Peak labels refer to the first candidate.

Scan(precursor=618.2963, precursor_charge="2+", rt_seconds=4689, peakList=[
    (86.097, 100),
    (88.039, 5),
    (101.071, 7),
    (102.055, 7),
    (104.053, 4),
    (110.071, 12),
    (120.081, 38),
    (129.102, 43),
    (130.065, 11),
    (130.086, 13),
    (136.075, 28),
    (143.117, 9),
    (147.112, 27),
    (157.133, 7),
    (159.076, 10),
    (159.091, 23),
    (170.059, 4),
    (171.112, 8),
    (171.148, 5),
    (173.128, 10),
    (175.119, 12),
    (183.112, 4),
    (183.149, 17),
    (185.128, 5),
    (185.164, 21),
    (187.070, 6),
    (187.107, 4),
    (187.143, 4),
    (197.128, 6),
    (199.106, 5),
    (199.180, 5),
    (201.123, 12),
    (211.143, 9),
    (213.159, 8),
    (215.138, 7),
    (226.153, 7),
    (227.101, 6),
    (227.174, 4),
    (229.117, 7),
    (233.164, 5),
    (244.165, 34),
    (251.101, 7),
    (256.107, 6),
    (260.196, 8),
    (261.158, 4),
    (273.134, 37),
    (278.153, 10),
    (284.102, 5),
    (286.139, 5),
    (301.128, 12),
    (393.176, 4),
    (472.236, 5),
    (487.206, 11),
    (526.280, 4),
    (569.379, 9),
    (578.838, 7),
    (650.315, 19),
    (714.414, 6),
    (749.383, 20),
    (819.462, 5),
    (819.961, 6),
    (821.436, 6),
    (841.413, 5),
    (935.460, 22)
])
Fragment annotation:
m/z 147.11: y1+ +K
m/z 278.15: y2+ +M
m/z 393.18: y3+ +D
m/z 650.32: y6+ +GSI
m/z 749.38: y7+ +V
m/z 935.46: y8+ +W
m/z 301.13: b2+ +NW
m/z 487.21: b3+ +W
m/z 129.10: y1-H2O+
m/z 130.09: y1-NH3+
m/z 284.10: b2-NH3+
m/z 273.13: a2+
m/z 86.10: Imm-L/I
m/z 88.04: Imm-D
m/z 104.05: Imm-M
m/z 159.09: Imm-W
Putative IDs:
#1 NWWVGSIDMK (near certain, 99%)
Modifications: none; Molecular formula: C57H82N14O15S; Theoretical neutral mass: 1234.5805 Da; Share of listed intensity explained: 46%; Cleavages seen: 6 of 9; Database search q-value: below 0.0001; Species: Nasonia vitripennis; Measured neutral mass: 1234.578 Da; Order taken from the database: N1-W2, G5-I7

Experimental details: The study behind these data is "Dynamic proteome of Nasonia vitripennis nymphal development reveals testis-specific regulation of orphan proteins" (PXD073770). Taxonomy: Nasonia vitripennis. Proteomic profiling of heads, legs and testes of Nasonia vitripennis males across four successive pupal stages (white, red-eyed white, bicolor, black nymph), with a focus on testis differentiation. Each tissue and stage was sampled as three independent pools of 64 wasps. Digestion protease: trypsin. Measured on Q Exactive HF.